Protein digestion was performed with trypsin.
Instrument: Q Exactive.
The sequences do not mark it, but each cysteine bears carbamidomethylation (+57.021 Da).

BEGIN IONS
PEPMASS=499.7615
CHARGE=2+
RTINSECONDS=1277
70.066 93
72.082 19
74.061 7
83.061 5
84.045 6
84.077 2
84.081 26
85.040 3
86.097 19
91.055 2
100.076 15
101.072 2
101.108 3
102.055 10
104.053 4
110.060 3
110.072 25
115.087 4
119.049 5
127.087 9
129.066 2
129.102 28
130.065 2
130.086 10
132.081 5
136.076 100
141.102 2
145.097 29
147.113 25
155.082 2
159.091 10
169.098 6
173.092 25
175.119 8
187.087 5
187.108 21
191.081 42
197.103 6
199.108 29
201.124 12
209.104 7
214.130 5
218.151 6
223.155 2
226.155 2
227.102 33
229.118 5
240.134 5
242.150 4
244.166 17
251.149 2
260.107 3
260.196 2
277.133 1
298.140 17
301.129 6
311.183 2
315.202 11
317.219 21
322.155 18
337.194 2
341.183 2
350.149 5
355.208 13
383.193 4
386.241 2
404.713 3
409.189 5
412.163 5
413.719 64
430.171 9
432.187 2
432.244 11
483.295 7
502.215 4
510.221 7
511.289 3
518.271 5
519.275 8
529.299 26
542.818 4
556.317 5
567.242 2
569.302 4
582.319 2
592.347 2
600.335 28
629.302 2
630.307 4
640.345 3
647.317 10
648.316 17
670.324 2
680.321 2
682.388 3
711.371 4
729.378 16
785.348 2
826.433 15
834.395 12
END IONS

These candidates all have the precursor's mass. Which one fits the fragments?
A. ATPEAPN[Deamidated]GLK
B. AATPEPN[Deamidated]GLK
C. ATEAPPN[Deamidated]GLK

Selected: A, ATPEAPN[Deamidated]GLK.

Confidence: very high, 99%
Peak assignments: 70.07 P immonium; 74.06 T immonium; 84.05 E-18 immonium; 84.08 K-17 immonium; 86.10 L/I immonium; 101.11 K immonium; 102.06 E immonium; 129.10 y1-18; 130.09 y1-17; 145.10 a2; 147.11 y1; 155.08 b2-18; 173.09 b2; 242.15 a3; 260.20 y2; 298.14 internal PEA; 317.22 y3; 383.19 internal PN[Deamidated]GL; 404.71 y8-18(2+); 413.72 y8(2+); 432.24 y4; 510.22 internal PEAPN[Deamidated]; 529.30 y5; 567.24 internal PEAPN[Deamidated]G; 600.34 y6; 711.37 y7-18; 729.38 y7; 826.43 y8; 834.40 b9-18